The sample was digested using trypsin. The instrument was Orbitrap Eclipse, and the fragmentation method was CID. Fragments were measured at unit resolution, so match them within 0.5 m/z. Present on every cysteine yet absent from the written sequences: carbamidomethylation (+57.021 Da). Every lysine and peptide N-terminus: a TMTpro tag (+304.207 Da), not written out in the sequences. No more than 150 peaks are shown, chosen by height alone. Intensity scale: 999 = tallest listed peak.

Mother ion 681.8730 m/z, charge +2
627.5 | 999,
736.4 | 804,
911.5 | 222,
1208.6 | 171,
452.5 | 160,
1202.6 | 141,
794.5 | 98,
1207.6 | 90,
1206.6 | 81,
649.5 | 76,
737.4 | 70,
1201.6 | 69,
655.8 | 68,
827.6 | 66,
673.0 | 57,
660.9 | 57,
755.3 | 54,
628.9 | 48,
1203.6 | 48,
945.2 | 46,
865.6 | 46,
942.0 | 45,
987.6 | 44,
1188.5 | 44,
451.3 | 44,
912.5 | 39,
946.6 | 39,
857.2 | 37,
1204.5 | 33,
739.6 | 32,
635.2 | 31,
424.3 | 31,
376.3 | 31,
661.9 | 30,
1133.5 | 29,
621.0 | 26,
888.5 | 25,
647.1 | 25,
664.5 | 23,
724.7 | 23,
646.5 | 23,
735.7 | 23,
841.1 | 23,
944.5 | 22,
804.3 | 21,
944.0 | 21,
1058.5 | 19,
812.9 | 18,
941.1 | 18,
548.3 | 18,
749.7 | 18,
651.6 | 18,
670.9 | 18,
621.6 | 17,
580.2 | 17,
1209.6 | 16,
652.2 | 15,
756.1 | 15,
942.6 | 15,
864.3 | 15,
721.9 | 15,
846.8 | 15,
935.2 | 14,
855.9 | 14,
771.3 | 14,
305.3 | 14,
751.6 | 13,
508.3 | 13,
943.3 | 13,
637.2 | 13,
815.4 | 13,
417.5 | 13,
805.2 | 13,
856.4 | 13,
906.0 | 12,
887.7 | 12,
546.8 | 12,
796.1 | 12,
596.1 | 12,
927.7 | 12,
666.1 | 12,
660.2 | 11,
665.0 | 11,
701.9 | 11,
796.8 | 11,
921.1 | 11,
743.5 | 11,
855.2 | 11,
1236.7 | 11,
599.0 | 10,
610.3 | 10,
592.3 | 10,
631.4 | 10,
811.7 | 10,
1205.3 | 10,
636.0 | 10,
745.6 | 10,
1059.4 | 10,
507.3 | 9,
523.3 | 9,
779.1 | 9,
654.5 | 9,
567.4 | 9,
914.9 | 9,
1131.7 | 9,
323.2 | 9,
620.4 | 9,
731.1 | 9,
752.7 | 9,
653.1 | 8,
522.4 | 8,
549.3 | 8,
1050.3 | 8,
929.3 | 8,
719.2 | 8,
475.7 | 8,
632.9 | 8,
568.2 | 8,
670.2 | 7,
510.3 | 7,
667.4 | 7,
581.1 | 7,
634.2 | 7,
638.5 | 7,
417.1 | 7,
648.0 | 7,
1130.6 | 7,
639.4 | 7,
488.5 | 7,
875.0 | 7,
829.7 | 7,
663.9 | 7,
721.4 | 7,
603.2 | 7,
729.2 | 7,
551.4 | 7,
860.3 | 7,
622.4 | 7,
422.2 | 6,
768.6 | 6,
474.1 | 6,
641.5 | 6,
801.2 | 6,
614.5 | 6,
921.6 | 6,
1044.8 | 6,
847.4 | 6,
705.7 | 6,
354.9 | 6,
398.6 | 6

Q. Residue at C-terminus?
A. Arginine [R].

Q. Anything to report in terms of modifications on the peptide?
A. Negative.

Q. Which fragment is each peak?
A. 376.3: b1 | 627.5: y5 | 673.0: parent-H2O++ | 736.4: b4 | 737.4: b4 isotope | 946.6: b6 | 987.6: y8 | 1188.5: b8

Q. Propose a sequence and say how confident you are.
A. {"AMNDPLLER": 0.95}

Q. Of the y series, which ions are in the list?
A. y5 and y8.

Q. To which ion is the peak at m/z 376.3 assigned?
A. That's b1 at m/z 376.3, in other words the first residue (A), charge 1+.